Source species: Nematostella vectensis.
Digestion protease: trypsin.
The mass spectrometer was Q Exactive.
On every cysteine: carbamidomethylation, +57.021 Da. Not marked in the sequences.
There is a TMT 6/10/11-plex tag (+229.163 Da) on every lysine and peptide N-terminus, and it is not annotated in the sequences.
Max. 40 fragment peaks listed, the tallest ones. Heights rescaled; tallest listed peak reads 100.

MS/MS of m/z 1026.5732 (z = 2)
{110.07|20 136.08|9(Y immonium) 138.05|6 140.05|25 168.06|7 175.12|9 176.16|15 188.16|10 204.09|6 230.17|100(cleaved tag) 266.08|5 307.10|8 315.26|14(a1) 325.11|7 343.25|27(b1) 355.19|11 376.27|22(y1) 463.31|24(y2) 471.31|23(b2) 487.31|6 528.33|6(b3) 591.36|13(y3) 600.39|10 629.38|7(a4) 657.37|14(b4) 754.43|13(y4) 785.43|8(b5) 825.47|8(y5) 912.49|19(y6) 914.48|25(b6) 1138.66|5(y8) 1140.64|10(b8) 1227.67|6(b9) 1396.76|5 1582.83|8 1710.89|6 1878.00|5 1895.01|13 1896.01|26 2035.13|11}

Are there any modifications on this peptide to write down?
No modification to report.

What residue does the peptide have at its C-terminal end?
Lysine (K)

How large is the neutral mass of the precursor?
2051.132 Da [(m/z − 1.00728) × 2].

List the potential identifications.
#1 LQGEQELLSAYQSK [0.99]

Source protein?
non-specific serine/threonine protein kinase (NEMVEDRAFT_v1g182331, A7RV75), residues 771 to 784.

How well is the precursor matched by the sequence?
By calculation the m/z is 1026.5725, which means an error of +0.7 ppm.